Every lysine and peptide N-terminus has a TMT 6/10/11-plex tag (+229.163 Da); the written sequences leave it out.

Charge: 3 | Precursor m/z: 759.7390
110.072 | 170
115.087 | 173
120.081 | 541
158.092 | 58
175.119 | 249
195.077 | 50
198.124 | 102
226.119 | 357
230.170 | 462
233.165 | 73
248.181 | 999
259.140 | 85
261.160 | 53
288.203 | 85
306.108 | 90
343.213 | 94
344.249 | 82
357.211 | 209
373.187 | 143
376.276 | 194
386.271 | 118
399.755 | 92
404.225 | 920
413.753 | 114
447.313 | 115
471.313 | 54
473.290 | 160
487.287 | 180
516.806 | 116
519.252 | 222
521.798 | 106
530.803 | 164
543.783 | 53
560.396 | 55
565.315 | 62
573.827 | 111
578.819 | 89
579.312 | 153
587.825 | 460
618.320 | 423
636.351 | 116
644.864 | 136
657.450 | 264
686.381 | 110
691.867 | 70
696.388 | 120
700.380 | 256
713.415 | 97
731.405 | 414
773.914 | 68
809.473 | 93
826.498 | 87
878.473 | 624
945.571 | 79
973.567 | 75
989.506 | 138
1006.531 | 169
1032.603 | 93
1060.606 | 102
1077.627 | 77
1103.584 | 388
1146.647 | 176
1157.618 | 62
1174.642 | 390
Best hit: RPTELFSNPQFIVDGATR
Posterior probability: 99%
Formula: C99[13C]4H162N27[15N]O30 | Mass error: -7.2 ppm | Explained intensity: 73% | Species: Equus caballus | Measured neutral mass: 2276.195 Da
What each peak is: y4 (404.225), y8 (878.473), Imm-F (120.081), whole tag (230.170), b8++ (587.825), y6 (618.320), y7 (731.405), b8 (1174.642), y10 (1103.584), int PQ (226.119), b10++ (700.380), y1 (175.119), y5 (519.252), b4++ (357.211), b6++ (487.287), a8 (1146.647), y9 (1006.531), b7++ (530.803), b8-NH3++ (579.312), int PQF (373.187), y9-NH3 (989.506), b4-NH3 (696.388), b1 (386.271), b9++ (636.351), b5++ (413.753), b7-H2O++ (521.798), b7 (1060.606), int PQ-CO (198.124), b4 (713.415), b5-NH3 (809.473), a7 (1032.603), b8-H2O++ (578.819), b5 (826.498), y2-NH3 (259.140), a6 (945.571), b6 (973.567), int LF-CO (233.165), b10-NH3++ (691.867), b11++ (773.914), b8-NH3 (1157.618), y1-NH3 (158.092), y10-NH3++ (543.783), int LF (261.160)

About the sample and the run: Material from Equus caballus was analysed. Sample conditions: strain: Warmblood; material: gluteus medius muscle; mixed groups: myofibrillar myopathy and control horses in one TMT10 set; extract: RIPA buffer protein extract, tryptic peptides. Proteolysis was carried out with trypsin. The spectra were recorded on Q Exactive HF.